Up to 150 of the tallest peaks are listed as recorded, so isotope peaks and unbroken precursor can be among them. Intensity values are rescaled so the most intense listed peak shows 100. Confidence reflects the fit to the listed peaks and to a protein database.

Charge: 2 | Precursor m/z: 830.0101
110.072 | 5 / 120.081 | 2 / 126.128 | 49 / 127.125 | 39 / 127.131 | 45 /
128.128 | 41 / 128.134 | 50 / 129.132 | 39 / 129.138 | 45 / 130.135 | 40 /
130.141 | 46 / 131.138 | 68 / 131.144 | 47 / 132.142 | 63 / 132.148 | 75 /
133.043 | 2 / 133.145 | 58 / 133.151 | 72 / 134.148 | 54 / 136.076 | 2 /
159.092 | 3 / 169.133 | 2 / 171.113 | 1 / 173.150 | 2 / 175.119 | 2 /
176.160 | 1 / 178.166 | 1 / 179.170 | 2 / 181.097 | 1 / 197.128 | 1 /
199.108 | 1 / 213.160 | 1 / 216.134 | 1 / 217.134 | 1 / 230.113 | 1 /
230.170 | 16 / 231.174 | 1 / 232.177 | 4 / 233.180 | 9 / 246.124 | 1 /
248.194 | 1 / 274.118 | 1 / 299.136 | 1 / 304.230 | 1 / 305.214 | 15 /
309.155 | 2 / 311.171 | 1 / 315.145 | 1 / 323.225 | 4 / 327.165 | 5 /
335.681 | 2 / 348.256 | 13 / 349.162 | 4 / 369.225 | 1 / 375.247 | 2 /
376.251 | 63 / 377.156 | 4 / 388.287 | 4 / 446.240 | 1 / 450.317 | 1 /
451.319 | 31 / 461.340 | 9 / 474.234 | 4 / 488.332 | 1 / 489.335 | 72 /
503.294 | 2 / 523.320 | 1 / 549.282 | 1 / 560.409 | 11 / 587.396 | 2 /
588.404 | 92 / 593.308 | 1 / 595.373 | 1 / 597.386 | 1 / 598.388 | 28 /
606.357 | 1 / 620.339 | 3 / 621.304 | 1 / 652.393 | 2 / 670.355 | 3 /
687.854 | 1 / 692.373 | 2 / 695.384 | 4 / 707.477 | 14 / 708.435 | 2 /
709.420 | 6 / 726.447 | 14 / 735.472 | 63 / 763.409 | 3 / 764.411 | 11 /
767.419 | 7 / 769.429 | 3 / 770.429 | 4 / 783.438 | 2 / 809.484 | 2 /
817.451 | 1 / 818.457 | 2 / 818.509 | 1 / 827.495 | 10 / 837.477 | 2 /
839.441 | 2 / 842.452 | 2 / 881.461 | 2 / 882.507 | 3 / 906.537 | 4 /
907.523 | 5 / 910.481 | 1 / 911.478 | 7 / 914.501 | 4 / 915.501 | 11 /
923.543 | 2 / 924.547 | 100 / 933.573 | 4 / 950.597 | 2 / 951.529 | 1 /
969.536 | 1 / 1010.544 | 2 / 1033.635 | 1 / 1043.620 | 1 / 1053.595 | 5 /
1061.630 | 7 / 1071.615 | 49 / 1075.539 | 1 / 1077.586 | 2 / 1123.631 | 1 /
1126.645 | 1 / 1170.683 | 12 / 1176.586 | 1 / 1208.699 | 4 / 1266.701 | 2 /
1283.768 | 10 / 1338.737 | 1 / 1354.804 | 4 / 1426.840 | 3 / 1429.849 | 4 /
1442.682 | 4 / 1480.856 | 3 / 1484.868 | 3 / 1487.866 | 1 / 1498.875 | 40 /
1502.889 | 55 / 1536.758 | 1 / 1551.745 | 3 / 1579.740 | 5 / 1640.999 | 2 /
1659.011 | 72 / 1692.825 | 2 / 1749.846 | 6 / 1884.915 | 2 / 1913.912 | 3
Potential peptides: {"(tmtpro)-ALVFPTQFK(tmtpro)": "99%"}
Molecular formula: C68[13C]14H129N13[15N]4O18
Theoretical neutral mass: 1658.0053 Da
Explained intensity: 82%
Cleavages seen: 8 of 8
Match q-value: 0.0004
Protein: Medium-chain acyl-CoA ligase ACSF2, mitochondrial (LOC103057323, A0A9F2RDH4)
Precursor neutral mass: 1658.006 Da
Ions assigned:
y5	924.547
b3	588.404
reporter	132.148
b2	489.335
precursor	1659.011
reporter	133.151
reporter	131.138
b1	376.251
b4	735.472
reporter	132.142
reporter	133.145
reporter	134.148
reporter	128.134
reporter	126.128
y6	1071.615
reporter	131.144
reporter	130.141
reporter	127.131
reporter	129.138
reporter	128.128
reporter	130.135
reporter	127.125
reporter	129.132
y1	451.319
y2	598.388
cleaved tag	305.214
y3	726.447
a4	707.477
a1	348.256
y7	1170.683
a3	560.409
y4	827.495
y8	1283.768
a2	461.340
b7	1061.630
y3-17	709.420
y6-18	1053.595
int(PTQ)	327.165
y5-17	907.523
int(FPTQ)	474.234
b6	933.573
b8	1208.699
y5-18	906.537
immonium F	120.081
int(PTQ-18)	309.155
y3-18	708.435
y4-18	809.484
b7-18	1043.620
a7	1033.635
int(PT-18)	181.097
int(PT-28)	171.113
int(PT)	199.108
int(LV)	213.160
int(TQ)	230.113

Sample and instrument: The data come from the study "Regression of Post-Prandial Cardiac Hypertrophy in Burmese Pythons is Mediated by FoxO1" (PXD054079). The sample was sourced from Python bivittatus. Sample details: material: heart ventricle tissue; mixed: pooled feeding timepoints (TMT multiplex). The protein sample was treated with trypsin for digestion. The experiment used Q Exactive HF-X as its mass spectrometer. The software merged each recognised isotope cluster into one peak at charge 1.